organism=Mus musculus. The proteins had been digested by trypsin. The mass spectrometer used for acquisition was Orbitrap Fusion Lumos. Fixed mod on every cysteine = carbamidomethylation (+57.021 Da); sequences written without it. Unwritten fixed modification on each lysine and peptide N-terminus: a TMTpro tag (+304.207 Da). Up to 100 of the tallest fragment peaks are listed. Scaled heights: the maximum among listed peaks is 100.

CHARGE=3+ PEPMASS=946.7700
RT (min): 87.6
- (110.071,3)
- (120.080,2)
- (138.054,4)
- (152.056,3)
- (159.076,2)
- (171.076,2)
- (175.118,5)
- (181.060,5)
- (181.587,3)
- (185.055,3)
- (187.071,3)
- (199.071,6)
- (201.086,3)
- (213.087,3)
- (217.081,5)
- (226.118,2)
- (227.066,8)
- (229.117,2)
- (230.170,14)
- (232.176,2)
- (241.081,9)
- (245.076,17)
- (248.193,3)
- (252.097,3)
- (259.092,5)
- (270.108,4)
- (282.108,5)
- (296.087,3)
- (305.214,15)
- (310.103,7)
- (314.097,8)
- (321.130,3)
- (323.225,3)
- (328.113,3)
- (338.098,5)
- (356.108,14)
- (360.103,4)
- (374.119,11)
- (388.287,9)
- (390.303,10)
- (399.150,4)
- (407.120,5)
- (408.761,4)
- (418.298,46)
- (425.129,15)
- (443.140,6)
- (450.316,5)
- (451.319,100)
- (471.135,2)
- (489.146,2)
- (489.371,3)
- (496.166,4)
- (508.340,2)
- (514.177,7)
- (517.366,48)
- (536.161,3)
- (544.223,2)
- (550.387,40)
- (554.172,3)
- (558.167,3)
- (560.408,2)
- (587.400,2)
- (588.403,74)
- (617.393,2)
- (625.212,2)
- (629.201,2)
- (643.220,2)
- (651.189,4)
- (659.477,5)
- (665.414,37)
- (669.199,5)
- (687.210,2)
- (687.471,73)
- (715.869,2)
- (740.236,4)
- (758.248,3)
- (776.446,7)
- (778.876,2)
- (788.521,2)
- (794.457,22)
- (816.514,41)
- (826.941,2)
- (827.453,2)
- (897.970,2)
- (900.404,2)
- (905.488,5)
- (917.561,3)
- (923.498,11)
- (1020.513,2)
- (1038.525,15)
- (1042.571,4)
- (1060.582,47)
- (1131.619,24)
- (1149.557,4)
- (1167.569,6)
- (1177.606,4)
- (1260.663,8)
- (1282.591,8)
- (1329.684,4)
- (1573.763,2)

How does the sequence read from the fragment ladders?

The precursor, m/z 946.7700 with charge state 3+, has neutral mass 2837.288 Da.

Start at 19.018 (water plus a proton) and follow the y series from the C-terminus:
y1 451.319: +432.301 = K(+304.21)
y2 550.387: +99.068 = V
y3 665.414: +115.027 = D
y4 794.457: +129.043 = E
y5 923.498: +129.041 = E
y6 1038.525: +115.027 = D
y7 1167.569: +129.044 = E
y8 1282.591: +115.022 = D
Remaining mass between the last y ion and MH+: 1555.70 = a gap, not read here

b ladder (N-terminus first), start = proton (1.007):
b1 418.298: +417.291 = L/I with the terminal +304.21
b2 517.366: +99.068 = V
b3 588.403: +71.037 = A
b4 687.471: +99.068 = V
b5 816.514: +129.043 = E
b7 1060.582: +244.068 = a gap consistent with D + E
b8 1131.619: +71.037 = A
b9 1260.663: +129.044 = E

b 1260.663 plus y 1282.591 differs from the neutral mass plus two protons by 296.05 = a gap, not read here

Putting the steps together: LVAVE[244.068 Da]AE[296.05 Da]DEDEEDVK. This is not a full sequence. Any L could be I.

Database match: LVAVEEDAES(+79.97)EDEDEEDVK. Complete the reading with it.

244.068 Da is ED, whose residues add up to 244.070.
296.05 Da is S(+79.97)E, whose residues add up to 296.041.
Its calculated mass is 2837.288 Da, and the precursor gives 2837.288.

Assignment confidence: very high, 99%
Assigned peaks: y1 (451.319); b3 (588.403); b4 (687.471); b2 (517.366); b7 (1060.582); b1 (418.298); b5 (816.514); y2 (550.387); y3 (665.414); b8 (1131.619); y4 (794.457); internal ED (245.076); whole tag (305.214); y6 (1038.525); internal EED-H2O (356.108); y5 (923.498); internal EED (374.119); a1 (390.303); internal EE-H2O (241.081); b9 (1260.663); internal ED-H2O (227.066); y8 (1282.591); y4-H2O (776.446); y7 (1167.569); internal ED-CO (217.081); y5-H2O (905.488); a4 (659.477); internal EE (259.092); y7-H2O (1149.557); b10-H3PO4 (1329.684); internal DED (360.103); b7-H2O (1042.571); internal DA (187.071); internal AE (201.086); a2 (489.371); a5 (788.521); internal EDED (489.146); internal DA-CO (159.076); internal VE (229.117); a3 (560.408); b12-H3PO4 (1573.763); y6-H2O (1020.513)